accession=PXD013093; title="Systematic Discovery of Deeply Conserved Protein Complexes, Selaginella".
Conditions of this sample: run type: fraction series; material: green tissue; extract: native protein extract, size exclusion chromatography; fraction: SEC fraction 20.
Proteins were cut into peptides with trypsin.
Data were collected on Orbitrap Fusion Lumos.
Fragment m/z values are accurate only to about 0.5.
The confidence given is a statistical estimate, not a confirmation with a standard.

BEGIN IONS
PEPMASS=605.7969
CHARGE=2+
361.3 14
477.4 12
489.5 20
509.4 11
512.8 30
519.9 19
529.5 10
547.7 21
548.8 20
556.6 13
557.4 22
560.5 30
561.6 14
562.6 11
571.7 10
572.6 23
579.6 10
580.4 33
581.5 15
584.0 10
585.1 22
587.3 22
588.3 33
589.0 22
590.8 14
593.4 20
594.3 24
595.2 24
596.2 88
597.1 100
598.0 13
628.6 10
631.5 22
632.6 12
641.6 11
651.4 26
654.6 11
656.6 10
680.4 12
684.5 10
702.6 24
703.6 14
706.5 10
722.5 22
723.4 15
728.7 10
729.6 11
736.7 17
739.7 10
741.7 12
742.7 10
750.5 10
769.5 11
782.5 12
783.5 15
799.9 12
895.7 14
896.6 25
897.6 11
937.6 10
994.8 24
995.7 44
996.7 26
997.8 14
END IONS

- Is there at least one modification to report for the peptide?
  Yes, it carries cyclisation to pyroglutamate on the N-terminus.

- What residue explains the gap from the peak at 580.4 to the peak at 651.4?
  A residue mass of 71.0, that of alanine (A), matches the observed gap of 71.0.

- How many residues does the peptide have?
  It has 11 residues.

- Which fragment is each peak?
  - 361.3: y3
- 489.5: y4
- 560.5: y5
- 631.5: y6
- 702.6: y7
- 509.4: b4
- 580.4: b5
- 651.4: b6
- 722.5: b7
- 937.6: b9
- 684.5: y7-H2O
- 597.1: parent-H2O(2+)
- 561.6: y5 isotope
- 581.5: b5 isotope
- 632.6: y6 isotope
- 703.6: y7 isotope

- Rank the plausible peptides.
  (pyro)-QAYYAAAQSVR (95%)